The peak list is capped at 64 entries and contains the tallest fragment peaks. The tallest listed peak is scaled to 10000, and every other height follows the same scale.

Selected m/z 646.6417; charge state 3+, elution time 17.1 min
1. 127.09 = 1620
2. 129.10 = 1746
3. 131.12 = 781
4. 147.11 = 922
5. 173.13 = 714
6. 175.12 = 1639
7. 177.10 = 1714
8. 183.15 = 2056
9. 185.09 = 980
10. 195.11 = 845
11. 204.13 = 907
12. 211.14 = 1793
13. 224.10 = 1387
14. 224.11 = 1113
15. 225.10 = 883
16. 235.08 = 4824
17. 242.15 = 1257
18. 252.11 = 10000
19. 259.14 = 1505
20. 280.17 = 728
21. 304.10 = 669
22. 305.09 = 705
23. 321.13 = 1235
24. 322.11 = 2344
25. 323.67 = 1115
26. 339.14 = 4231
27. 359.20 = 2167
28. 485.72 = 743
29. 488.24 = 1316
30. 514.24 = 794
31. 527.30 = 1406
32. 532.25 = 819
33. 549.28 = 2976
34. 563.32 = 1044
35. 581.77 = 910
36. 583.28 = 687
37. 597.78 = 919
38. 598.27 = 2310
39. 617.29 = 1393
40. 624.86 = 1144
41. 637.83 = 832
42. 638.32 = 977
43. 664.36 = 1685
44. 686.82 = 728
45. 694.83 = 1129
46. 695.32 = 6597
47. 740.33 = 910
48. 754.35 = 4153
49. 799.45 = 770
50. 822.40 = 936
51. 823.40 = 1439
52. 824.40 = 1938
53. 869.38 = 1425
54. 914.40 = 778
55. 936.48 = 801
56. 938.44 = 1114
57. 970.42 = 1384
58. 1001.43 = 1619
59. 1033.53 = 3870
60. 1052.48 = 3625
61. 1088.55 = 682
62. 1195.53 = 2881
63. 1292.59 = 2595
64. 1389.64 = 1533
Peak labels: 175.12 (y1 +R), 359.20 (y3 +PS), 488.24 (y4 +E), 617.29 (y5 +E), 754.35 (y6 +H), 869.38 (y7 +N(deam)), 970.42 (y8 +T), 485.72 (y8++), 1195.53 (y10 +PQ), 598.27 (y10++), 1292.59 (y11 +P), 1389.64 (y12 +P), 695.32 (y12++), 252.11 (b2 +NH), 339.14 (b3 +S), 549.28 (b5 +PL), 323.67 (b6++ +P), 235.08 (b2-NH3), 321.13 (b3-H2O), 322.11 (b3-NH3), 532.25 (b5-NH3), 224.11 (a2), 183.15 (int(PL-CO)), 185.09 (int(SP)), 195.11 (int(PP)), 211.14 (int(PL)), 225.10 (int(HS))
Top candidate: NHSPLPPPQTN(deam)HEEPSR
Conf.: secure, 99%
Competing matches: none found
PTMs: deamidation on N11
Molecular formula: C82H124N26O29
Error: +0.3 ppm
Cleavages seen: 12 of 16
From protein: Lymphocyte cytosolic protein 2 (LCP2, Q13094)
Species: Homo sapiens
Measured neutral mass: 1936.903 Da
Order not fixed by the main ion series: N1-H2, P4-L5, P8-Q9, P15-S16

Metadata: The sample comes from Homo sapiens. Sample conditions: clinical group: histologically normal; time: adult; material: CD4+ T cells; extract: basic reversed-phase peptide fractionation; method: basic reversed-phase fractionation, LTQ Orbitrap Elite; fraction: 23. The proteins had been digested by trypsin. How were the ions fragmented? By HCD.